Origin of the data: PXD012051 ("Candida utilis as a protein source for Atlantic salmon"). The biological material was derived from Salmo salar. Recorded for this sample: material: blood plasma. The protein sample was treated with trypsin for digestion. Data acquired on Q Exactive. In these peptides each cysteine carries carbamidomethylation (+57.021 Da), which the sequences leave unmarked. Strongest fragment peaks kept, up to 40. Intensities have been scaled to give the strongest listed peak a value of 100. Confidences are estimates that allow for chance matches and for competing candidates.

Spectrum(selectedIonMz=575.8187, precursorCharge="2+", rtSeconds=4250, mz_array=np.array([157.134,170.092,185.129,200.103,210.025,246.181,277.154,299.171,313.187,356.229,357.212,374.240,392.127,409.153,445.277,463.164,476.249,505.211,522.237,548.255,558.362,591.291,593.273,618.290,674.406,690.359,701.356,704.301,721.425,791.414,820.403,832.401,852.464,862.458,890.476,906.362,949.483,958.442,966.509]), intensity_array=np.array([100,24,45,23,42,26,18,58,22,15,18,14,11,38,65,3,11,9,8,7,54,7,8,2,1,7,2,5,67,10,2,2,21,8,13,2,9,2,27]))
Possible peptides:
1) ALNMYIAQVK	almost certain
Molecular formula: C52H87N13O14S
Explained intensity: 80%
Neutral mass: 1149.623 Da
Annotation: 157.134: a(2) | 185.129: b(2) | 200.103: internal AQ | 246.181: y(2) | 277.154: internal YI | 299.171: b(3) | 313.187: internal IAQ | 356.229: y(3)-H2O | 357.212: y(3)-NH3 | 374.240: y(3) | 409.153: internal NMY | 445.277: y(4) | 476.249: internal YIAQ | 522.237: internal LNMY | 558.362: y(5) | 593.273: b(5) | 721.425: y(6) | 852.464: y(7) | 949.483: y(8)-NH3 | 966.509: y(8)